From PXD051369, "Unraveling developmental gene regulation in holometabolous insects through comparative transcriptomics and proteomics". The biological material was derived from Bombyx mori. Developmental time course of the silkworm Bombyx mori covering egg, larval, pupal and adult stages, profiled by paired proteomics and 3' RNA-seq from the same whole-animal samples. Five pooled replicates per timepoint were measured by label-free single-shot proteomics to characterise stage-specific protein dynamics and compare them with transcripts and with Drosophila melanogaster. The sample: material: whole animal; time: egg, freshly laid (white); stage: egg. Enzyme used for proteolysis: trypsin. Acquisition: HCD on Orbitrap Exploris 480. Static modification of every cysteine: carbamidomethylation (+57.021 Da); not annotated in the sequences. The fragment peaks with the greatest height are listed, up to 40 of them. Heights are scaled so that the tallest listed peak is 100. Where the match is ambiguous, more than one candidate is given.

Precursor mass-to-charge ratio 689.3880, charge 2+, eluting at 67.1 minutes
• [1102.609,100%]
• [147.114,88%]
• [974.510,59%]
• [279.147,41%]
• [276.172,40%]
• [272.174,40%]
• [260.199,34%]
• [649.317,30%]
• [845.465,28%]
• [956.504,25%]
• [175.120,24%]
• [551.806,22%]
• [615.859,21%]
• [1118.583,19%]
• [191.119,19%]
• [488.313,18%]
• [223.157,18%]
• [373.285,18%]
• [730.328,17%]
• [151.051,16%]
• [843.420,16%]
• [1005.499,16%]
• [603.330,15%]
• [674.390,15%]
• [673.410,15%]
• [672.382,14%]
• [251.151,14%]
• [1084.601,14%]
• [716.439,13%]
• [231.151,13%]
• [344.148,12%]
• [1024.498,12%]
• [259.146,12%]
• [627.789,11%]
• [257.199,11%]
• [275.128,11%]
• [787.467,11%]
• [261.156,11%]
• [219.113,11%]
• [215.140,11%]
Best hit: FKKEEIDDLLK (99%)
Modifications: none; Chemical formula: C63H104N14O20; Theoretical neutral mass: 1376.7551 Da; Matched intensity: 59%; Bonds covered: 9 of 10
Ion assignments: 147.11 y1; 257.20 internal KK; 259.15 b2-NH3; 260.20 y2; 276.17 b2; 344.15 internal IDD; 373.29 y3; 488.31 y4; 551.81 y9²⁺; 603.33 y5; 615.86 y10²⁺; 845.47 y7; 956.50 y8-H2O; 974.51 y8; 1005.50 b8; 1084.60 y9-H2O; 1102.61 y9; 1118.58 b9